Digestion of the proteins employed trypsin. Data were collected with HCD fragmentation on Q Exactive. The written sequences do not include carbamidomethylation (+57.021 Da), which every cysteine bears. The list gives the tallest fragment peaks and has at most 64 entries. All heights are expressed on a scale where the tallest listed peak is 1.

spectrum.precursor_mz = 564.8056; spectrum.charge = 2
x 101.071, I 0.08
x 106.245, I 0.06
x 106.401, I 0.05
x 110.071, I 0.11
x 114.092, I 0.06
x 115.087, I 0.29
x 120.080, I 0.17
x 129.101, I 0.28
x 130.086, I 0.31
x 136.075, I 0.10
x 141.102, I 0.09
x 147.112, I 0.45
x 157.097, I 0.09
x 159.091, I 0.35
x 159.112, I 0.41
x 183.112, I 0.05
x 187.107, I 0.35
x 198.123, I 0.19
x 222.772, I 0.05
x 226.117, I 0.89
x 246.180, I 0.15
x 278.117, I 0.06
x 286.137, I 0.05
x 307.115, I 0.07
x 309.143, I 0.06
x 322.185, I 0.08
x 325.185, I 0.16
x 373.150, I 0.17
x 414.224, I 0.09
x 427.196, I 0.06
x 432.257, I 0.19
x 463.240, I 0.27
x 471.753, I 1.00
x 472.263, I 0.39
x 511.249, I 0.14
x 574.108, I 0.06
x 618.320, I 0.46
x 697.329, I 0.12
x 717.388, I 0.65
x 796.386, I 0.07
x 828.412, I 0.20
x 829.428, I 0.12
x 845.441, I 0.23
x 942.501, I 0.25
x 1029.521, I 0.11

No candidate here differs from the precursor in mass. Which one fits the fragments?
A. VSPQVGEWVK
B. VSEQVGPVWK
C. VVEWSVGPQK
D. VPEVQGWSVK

A, sequence VSPQVGEWVK.

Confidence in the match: high, 99%
Matched peaks: 471.753 -> y8²⁺ | 226.117 -> PQ internal | 717.388 -> y6 | 618.320 -> y5 | 147.112 -> y1 | 159.112 -> a2 | 159.091 -> immonium W | 187.107 -> b2 | 130.086 -> y1-NH3 | 129.101 -> y1-H2O | 463.240 -> y8-NH3²⁺ | 942.501 -> y8 | 845.441 -> y7 | 828.412 -> y7-NH3 | 198.123 -> PQ-CO internal | 432.257 -> y3 | 373.150 -> GEW internal | 325.185 -> PQV internal | 246.180 -> y2 | 511.249 -> PQVGE internal | 697.329 -> PQVGEW internal | 1029.521 -> y9 | 414.224 -> y7-H2O²⁺ | 157.097 -> VG internal | 101.071 -> immonium Q | 286.137 -> VGE internal